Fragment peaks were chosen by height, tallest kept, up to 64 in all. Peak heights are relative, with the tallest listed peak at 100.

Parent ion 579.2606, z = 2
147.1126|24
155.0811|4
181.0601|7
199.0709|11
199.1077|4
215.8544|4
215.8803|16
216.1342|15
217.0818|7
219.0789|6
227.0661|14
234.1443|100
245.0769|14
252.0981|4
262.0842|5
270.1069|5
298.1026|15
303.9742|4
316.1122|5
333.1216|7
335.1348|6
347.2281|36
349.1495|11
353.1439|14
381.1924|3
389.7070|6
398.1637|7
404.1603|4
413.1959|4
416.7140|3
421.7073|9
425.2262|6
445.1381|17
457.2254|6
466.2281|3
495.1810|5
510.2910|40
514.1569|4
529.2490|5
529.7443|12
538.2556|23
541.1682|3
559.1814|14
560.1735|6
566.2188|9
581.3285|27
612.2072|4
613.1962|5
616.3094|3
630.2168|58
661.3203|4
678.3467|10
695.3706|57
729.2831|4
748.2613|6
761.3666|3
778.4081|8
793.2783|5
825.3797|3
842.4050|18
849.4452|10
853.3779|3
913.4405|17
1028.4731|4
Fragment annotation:
mz,ion
147.1126,y1
234.1443,y2
347.2281,y3
510.2910,y4
581.3285,y5
695.3706,y6
842.4050,y7
421.7073,y7^2
913.4405,y8
457.2254,y8^2
1028.4731,y9
245.0769,b2
316.1122,b3
216.1342,y2-H2O
678.3467,y6-NH3
778.4081,y7-CH4SO
825.3797,y7-NH3
389.7070,y7-CH4SO^2
413.1959,y7-NH3^2
849.4452,y8-CH4SO
425.2262,y8-CH4SO^2
227.0661,b2-H2O
298.1026,b3-H2O
445.1381,b4-H2O
559.1814,b5-H2O
630.2168,b6-H2O
793.2783,b7-H2O
217.0818,a2
219.0789,internal AM[+15.9949]
262.0842,internal M[+15.9949]N
333.1216,internal AM[+15.9949]N
349.1495,internal NAY
404.1603,internal AM[+15.9949]NA
Likeliest peptide: EDAM[+15.9949]NAYISK
Certainty: 99%
Monoisotopic mass: 1156.5070 Da
Share of listed intensity explained: 75%
Backbone bonds with an ion: 9 of 9
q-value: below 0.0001
Species: Bos taurus
Stretches of unproven order: none

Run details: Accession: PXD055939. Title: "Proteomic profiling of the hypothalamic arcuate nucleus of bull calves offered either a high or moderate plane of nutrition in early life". Sample from Bos taurus. Sample details: material: hypothalamic arcuate nucleus. Digestion: trypsin. Fragment spectra were generated by HCD and measured on Q Exactive HF.